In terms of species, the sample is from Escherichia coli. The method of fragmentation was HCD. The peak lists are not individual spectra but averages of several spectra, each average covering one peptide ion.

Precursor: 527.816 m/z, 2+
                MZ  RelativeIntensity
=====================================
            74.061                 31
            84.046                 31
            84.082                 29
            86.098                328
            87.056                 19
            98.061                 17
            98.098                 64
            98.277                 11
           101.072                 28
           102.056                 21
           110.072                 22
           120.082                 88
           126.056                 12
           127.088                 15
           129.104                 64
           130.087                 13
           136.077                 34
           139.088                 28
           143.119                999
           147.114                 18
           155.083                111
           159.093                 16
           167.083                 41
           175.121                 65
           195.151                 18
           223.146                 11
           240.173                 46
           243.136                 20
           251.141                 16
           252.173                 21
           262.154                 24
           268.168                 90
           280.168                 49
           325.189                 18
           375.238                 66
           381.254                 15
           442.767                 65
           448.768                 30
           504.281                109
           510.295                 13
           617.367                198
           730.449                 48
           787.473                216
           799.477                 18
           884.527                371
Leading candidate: [+57.0215]-LPGILELSR (confidence 0.99)
PTMs: carbamidomethylation on the N-terminus
Formula: C47H83N13O14
Calculated mass: 1053.6182 Da
Matched intensity: 80%
Cleavages seen: 8 of 8
Source protein: Succinate dehydrogenase flavoprotein subunit (sdhA, P0AC41)
Assigned peaks: 175.12 y1, 262.15 y2, 375.24 y3, 504.28 y4, 617.37 y5, 730.45 y6, 787.47 y7, 884.53 y8, 442.77 y8^2+, 268.17 b2, 325.19 b3, 143.12 a1, 240.17 a2, 127.09 internal PG-CO, 155.08 internal PG, 243.14 internal LE, 381.25 internal PGIL, 510.30 internal PGILE, 84.05 imm E-H2O, 86.10 imm L/I, 102.06 imm E